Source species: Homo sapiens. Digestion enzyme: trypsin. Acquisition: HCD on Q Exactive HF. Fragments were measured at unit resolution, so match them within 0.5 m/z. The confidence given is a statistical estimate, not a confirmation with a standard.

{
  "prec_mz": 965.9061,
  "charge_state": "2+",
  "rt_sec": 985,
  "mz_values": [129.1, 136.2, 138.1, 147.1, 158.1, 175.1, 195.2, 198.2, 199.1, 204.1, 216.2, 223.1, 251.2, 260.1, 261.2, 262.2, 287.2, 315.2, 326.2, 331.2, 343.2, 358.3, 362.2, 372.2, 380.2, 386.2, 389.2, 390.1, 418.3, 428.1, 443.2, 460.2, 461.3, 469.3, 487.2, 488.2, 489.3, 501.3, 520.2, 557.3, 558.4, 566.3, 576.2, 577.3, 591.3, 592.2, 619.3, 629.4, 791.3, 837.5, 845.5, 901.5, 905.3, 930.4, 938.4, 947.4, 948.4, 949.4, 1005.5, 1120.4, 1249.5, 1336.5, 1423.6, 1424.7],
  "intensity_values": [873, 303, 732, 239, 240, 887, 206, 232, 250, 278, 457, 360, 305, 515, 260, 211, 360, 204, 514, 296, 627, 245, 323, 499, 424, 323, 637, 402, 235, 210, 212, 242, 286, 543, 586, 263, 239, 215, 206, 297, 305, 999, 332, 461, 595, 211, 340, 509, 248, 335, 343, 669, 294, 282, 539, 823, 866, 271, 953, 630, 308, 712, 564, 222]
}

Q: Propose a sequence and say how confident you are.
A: KSYESSEDC(+57.02)SEAAGSPAR
Certainty: 0.99
Close rivals: none close

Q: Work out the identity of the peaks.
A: y(10)+ = 1005.5, y(1)+ = 175.1, y(13)+ = 1336.5, y(11)+ = 1120.4, y(3)+ = 343.2, y(5)+ = 487.2, y(14)+ = 1423.6, y(7)+ = 629.4, b(5)-H2O+ = 577.3, b(2)+ = 216.2, y(9)+ = 845.5, b(3)-NH3+ = 362.2, y(12)+ = 1249.5, y(6)+ = 558.4, Y immonium = 136.2, y(5)+ isotope = 488.2, b(2)-NH3+ = 199.1, y(1)-NH3+ = 158.1, b(2)-H2O+ = 198.2, y(14)+ isotope = 1424.7

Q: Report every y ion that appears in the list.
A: y1, y3, y5, y6, y7, y9, y10, y11, y12, y13 and y14.

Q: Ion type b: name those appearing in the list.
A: b2.